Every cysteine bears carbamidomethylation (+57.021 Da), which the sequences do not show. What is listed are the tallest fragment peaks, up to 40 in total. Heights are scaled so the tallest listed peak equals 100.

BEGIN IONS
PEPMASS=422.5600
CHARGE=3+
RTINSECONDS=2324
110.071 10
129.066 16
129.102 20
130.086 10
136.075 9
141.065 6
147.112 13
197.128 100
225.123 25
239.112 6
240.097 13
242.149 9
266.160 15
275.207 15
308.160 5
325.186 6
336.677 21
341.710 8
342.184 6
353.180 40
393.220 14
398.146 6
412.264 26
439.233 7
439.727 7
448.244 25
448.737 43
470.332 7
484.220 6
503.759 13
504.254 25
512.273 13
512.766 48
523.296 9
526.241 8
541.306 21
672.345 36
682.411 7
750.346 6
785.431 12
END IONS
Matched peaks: 197.128: a2 | 512.766: y8-NH3 2+ | 448.737: y7-NH3 2+ | 353.180: b3 | 672.345: y5 | 412.264: y3 | 448.244: y7-H2O 2+ | 225.123: b2 | 336.677: y5 2+ | 541.306: y4 | 129.102: y1-H2O | 266.160: internal HK | 275.207: y2 | 393.220: y6 2+ | 512.273: y8-H2O 2+ | 147.112: y1 | 785.431: y6 | 130.086: y1-NH3 | 110.071: H immonium | 242.149: internal LQ | 523.296: y4-H2O | 526.241: internal MEHK | 398.146: internal MEH | 325.186: a3
Best hit: [Gln->pyro-Glu]-QLQQIMEHKK
Posterior probability: 99%
Elemental formula: C55H92N16O16S
Calculated mass: 1264.6598 Da
Precursor mass error: -1.3 ppm
Precursor neutral mass: 1264.658 Da
Order not shown by the fragments: Q1-L2

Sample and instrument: The specimen is from Homo sapiens. Spectra were acquired by HCD fragmentation.